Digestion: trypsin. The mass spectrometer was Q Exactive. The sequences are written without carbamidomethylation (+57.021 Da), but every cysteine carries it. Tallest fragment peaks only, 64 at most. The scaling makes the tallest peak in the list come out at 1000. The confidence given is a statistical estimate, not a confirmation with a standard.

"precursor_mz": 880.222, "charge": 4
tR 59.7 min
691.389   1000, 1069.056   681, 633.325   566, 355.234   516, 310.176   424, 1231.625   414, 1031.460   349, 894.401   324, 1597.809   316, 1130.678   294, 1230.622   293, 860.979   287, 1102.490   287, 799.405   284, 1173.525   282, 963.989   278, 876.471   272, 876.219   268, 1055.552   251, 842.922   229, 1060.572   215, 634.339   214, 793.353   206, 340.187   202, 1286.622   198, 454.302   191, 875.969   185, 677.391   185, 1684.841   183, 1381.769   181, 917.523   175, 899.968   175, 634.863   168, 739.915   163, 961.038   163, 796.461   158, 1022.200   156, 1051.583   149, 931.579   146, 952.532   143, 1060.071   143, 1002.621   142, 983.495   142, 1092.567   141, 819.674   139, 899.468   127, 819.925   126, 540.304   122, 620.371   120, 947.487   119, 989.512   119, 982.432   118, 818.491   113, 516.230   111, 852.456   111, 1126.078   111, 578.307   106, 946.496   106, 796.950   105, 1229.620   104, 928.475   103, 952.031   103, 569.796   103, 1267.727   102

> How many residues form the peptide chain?
31 residues in total.

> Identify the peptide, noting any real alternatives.
1. LLQVVQHLAQHNPIEISPTLLAAHTCPPEYK | 99%

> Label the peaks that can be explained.
310.176 (y2) | 340.187 (int(PIE)) | 355.234 (b3) | 454.302 (b4) | 516.230 (y8 2+) | 540.304 (int(PIEIS)) | 633.325 (y5) | 691.389 (b12 2+) | 739.915 (b13 2+) | 793.353 (y6) | 796.461 (b14 2+) | 796.950 (b14 2+ isotope) | 799.405 (y14 2+) | 818.491 (b7) | 842.922 (y15 2+) | 852.456 (b15-NH3 2+) | 860.979 (b15 2+) | 875.969 (precursor-NH3 4+) | 876.219 (precursor-NH3 4+ isotope) | 876.471 (precursor-NH3 4+ 2nd isotope) | 894.401 (y7) | 899.468 (y16 2+) | 899.968 (y16 2+ isotope) | 917.523 (b16 2+) | 931.579 (b8) | 946.496 (y25 3+) | 952.031 (b17-H2O 2+) | 952.532 (b17-NH3 2+) | 961.038 (b17 2+) | 963.989 (y17 2+) | 1002.621 (b9) | 1022.200 (y27 3+) | 1031.460 (y8) | 1051.583 (b19-NH3 2+) | 1069.056 (y19 2+) | 1102.490 (y9) | 1126.078 (y20 2+) | 1130.678 (b10) | 1173.525 (y10) | 1267.727 (b11) | 1286.622 (y11) | 1381.769 (b12) | 1597.809 (y14) | 1684.841 (y15)